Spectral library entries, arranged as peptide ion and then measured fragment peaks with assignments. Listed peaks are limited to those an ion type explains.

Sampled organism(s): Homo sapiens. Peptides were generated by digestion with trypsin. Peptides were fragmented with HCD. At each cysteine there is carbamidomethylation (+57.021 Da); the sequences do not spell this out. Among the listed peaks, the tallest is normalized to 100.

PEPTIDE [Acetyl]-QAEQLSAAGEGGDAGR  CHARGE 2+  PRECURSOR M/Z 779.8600
171.077 [78.9] (b(1))
173.092 [12.0] (int AE-CO)
175.119 [68.4] (y(1))
201.087 [58.9] (int AE)
242.113 [26.3] (b(2))
303.178 [88.5] (y(3))
329.146 [85.3] (int AEQ)
371.156 [69.5] (b(3))
532.247 [79.4] (y(6))
612.298 [35.9] (b(5))
718.313 [100.0] (y(8))
789.348 [85.4] (y(9))
860.388 [63.8] (y(10))
947.426 [78.6] (y(11))
Est. probability: 99%

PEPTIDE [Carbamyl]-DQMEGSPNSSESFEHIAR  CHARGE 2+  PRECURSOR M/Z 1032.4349
246.155 [18.3] (y(2))
261.089 [6.7] (int ME)
287.098 [52.2] (b(2))
318.111 [5.1] (int MEG)
359.239 [11.1] (y(3))
390.145 [5.3] (a(3))
418.137 [29.6] (b(3))
496.298 [17.7] (y(4))
604.202 [11.3] (b(5))
625.339 [9.0] (y(5))
687.323 [27.1] (y(12)++)
691.234 [6.5] (b(6))
730.839 [8.1] (y(13)++)
759.349 [11.8] (y(14)++)
772.406 [6.9] (y(6))
823.872 [6.6] (y(15)++)
859.439 [15.0] (y(7))
889.392 [7.0] (y(16)++)
944.411 [5.4] (y(17)-H2O++)
944.910 [14.4] (y(17)-NH3++)
953.421 [9.6] (y(17)++)
988.475 [8.7] (y(8))
1023.427 [11.3] (p-H2O++)
1023.914 [31.3] (p-NH3++)
1075.513 [12.6] (y(9))
1162.546 [12.6] (y(10))
1276.588 [6.1] (y(11))
1356.618 [6.1] (y(12)-NH3)
1373.641 [100.0] (y(12))
1460.673 [12.8] (y(13))
1517.706 [39.9] (y(14))
1646.742 [15.6] (y(15))
Est. probability: 99%

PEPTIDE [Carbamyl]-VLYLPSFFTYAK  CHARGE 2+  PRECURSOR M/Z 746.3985
115.087 [14.3] (a(1))
120.081 [4.8] (F immonium)
129.102 [2.7] (y(1)-H2O)
130.086 [1.1] (y(1)-NH3)
136.076 [21.3] (Y immonium)
143.081 [35.6] (b(1))
147.113 [3.2] (y(1))
157.097 [1.2] (int PS-CO)
185.092 [1.6] (int PS)
201.124 [1.3] (y(2)-NH3)
211.144 [1.2] (int LP)
218.150 [2.1] (y(2))
228.170 [4.6] (a(2))
249.159 [10.4] (int LY-CO)
256.165 [100.0] (b(2))
277.154 [10.3] (int LY)
314.149 [1.6] (int PSF-H2O)
332.160 [2.3] (int PSF)
381.213 [4.6] (y(3))
391.234 [7.3] (a(3))
419.228 [43.7] (b(3))
479.227 [2.2] (int PSFF)
480.745 [9.3] (y(8)++)
482.260 [6.1] (y(4))
532.313 [2.2] (b(4))
537.287 [1.8] (y(9)++)
580.274 [2.6] (int PSFFT)
629.330 [3.8] (y(5))
743.335 [2.8] (int PSFFTY)
776.396 [3.0] (y(6))
863.431 [3.1] (y(7))
942.473 [2.9] (y(8)-H2O)
960.481 [72.8] (y(8))
1073.566 [15.9] (y(9))
1236.629 [9.9] (y(10))
1349.714 [2.9] (y(11))
Est. probability: 99%